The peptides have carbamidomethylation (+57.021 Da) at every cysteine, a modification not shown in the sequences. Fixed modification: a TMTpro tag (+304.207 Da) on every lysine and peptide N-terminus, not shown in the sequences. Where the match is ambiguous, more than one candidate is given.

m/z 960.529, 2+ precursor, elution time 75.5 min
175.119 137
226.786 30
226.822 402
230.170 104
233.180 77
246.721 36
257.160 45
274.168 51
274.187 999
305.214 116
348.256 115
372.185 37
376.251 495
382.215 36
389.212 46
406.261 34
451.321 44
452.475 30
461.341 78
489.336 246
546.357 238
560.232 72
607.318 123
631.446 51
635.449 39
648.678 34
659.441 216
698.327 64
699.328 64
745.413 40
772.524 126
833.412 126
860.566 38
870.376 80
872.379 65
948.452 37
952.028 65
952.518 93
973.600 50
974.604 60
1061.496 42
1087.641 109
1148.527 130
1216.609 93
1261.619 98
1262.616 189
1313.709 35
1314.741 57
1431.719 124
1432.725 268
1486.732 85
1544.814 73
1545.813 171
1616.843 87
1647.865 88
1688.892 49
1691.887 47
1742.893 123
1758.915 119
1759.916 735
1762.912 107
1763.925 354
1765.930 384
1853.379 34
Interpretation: AIGIISNNPEFADVR (secure)
Modifications: only the fixed ones; Calculated monoisotopic mass: 1919.0437 Da; Intensity explained: 47%; Backbone bonds with an ion: 12 of 14; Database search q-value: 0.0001; Residues whose order the peaks leave open: P9-E10, F11-A12
Fragment assignments: 175.119 (y1), 274.187 (y2), 389.212 (y3), 607.318 (y5), 833.412 (y7), 1061.496 (y9), 1148.527 (y10), 1261.619 (y11), 1431.719 (y13), 1544.814 (y14), 376.251 (b1), 489.336 (b2), 546.357 (b3), 659.441 (b4), 772.524 (b5), 973.600 (b7), 1087.641 (b8), 257.160 (y2-NH3), 372.185 (y3-NH3), 348.256 (a1), 461.341 (a2), 631.446 (a4), 560.232 (int. PEFAD), 305.214 (cleaved tag), 974.604 (b7 iso1)

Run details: Enzymatic digestion was performed using trypsin. Data were collected on Orbitrap Fusion Lumos.